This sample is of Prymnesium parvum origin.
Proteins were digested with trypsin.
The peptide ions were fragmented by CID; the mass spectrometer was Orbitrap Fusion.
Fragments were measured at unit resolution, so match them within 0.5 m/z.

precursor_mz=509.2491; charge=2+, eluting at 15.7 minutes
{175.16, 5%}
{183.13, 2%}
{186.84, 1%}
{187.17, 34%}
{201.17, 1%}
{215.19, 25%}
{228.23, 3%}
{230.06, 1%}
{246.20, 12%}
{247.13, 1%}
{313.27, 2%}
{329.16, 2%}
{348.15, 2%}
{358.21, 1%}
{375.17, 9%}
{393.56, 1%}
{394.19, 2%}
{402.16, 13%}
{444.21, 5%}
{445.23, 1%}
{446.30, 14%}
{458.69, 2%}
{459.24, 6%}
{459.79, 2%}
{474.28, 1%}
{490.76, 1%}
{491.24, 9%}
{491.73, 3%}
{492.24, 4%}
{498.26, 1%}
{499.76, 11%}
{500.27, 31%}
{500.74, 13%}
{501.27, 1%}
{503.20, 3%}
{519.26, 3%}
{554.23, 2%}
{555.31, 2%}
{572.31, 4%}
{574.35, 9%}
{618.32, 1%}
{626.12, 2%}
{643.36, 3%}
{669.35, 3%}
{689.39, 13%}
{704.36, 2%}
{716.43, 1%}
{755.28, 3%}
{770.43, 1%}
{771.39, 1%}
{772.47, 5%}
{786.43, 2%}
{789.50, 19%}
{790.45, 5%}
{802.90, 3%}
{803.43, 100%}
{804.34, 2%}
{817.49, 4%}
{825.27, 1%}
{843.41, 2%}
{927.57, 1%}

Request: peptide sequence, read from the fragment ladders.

Precursor (2+) at m/z 509.2491: neutral mass 1016.484 Da.

The y ions, taken from the C-terminus, build up from water plus a proton (19.018):
y1 175.16: +156.14 = R
y2 246.20: +71.04 = A
y3 375.17: +128.97 = E
y4 446.30: +71.13 = A
y5 574.35: +128.05 = K/Q
y6 689.39: +115.04 = D
y7 803.43: +114.04 = N
Spacing between the final y ion and MH+: 214.06 = a mass that would fit D + V, or L/I + T

In the b series, reading runs from the N-terminus and begins at a proton (1.007):
b2 215.19: +214.18 = a mass that would fit D + V, or L/I + T
b4 444.21: +229.02 = a mass that would fit D + N, or K/Q + T
b5 572.31: +128.10 = K/Q
b6 643.36: +71.05 = A
b7 772.47: +129.11 = E
Spacing between the final b ion and MH+ minus water: 227.01 = a mass that would fit A + R, or K/Q + V, or L/I + N

Sequence with mass gaps: [214.18 Da]ND(K/Q)AEAR.

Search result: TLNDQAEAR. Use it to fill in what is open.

The gap of 214.18 is TL, calculated 214.132.
Calculated mass 1016.489 Da; observed 1016.484 Da.

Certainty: 0.99
Matched peaks:
- y1, 175.16
- a2, 187.17
- b2, 215.19
- y2-H2O, 228.23
- y2, 246.20
- y3, 375.17
- y7++, 402.16
- b4, 444.21
- b4 13C, 445.23
- y4, 446.30
- parent-H2O++, 500.27
- b5, 572.31
- y5, 574.35
- b6, 643.36
- y6, 689.39
- b7-NH3, 755.28
- b7, 772.47
- y7-NH3, 786.43
- y7, 803.43
- y7 13C, 804.34